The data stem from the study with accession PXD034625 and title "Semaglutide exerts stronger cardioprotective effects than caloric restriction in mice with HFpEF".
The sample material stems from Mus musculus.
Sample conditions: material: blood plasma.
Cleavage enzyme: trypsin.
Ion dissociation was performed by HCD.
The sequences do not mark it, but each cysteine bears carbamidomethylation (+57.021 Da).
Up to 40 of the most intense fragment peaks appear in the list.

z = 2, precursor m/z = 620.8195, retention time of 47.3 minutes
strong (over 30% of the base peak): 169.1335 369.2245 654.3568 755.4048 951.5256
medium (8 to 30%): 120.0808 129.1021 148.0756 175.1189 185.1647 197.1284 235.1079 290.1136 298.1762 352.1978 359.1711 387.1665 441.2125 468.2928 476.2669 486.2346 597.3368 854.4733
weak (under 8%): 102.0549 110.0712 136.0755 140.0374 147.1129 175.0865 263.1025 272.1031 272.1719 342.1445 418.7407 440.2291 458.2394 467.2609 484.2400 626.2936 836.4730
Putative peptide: [+27.9949]-FNPVTGEVPPR (85%)
Modifications: formylation on the N-terminus
Formula: C56H85N15O17
Monoisotopic mass: 1239.6248 Da
Mass error: -0.3 ppm
Matched intensity: 85%
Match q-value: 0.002
Neutral mass: 1239.624 Da
Order taken from the database: F1-N2
Peak identities: y1+ 175.12 | y2+ 272.17 | y3+ 369.22 | y4+ 468.29 | y5+ 597.34 | y6+ 654.36 | y7+ 755.40 | y8+ 854.47 | y9+ 951.53 | y9++ 476.27 | b2+ 290.11 | b3+ 387.17 | b4+ 486.23 | y3-NH3+ 352.20 | y9-H2O++ 467.26 | b2-H2O+ 272.10 | b6-H2O+ 626.29 | a1+ 148.08 | a3+ 359.17 | a4+ 458.24 | int. PV-CO 169.13 | int. PV 197.13 | int. PVT 298.18 | int. PVTGE 484.24 | immonium E 102.05 | immonium F 120.08